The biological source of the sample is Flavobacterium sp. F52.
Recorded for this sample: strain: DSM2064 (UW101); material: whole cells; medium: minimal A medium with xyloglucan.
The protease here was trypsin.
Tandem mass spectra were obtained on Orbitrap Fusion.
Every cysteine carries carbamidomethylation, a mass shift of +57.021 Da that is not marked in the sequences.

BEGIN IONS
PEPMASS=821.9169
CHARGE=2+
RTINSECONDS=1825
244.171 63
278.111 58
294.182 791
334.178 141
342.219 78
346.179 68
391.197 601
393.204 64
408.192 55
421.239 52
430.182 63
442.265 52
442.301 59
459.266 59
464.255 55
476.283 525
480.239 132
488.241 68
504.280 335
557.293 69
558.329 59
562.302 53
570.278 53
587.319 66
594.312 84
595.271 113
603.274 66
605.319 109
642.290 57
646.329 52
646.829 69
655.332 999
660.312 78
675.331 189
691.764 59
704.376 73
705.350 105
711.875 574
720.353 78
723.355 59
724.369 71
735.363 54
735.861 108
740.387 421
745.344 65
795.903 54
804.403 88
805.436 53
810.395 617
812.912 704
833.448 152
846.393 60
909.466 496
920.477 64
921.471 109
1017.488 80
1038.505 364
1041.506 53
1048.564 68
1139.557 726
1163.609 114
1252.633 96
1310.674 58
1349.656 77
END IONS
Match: YGIGLTEVSKDADFK 99%
Modified residues: none | Mass error: -3.5 ppm | Share of listed intensity explained: 79% | Backbone bonds with an ion: 12 of 14 | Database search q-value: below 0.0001 | Neutral mass: 1641.819 Da | Order not shown by the fragments: A12-D13, F14-K15
Fragment assignments:
655.332	y12++
294.182	y2+
1139.557	y10+
812.912	parent-H2O++
810.395	y7+
391.197	b4+
711.875	y13++
476.283	a5+
909.466	y8+
740.387	y14++
1038.505	y9+
504.280	b5+
675.331	b13++
833.448	b8+
334.178	b3+
480.239	y4+
1163.609	b11+
595.271	y5+
605.319	b6+
705.350	y6-H2O+
1252.633	y11+
1349.656	b13+
646.829	y12-NH3++
1048.564	b10+
587.319	b6-H2O+
920.477	b9+
723.355	y6+
570.278	y10++
646.329	y12-H2O++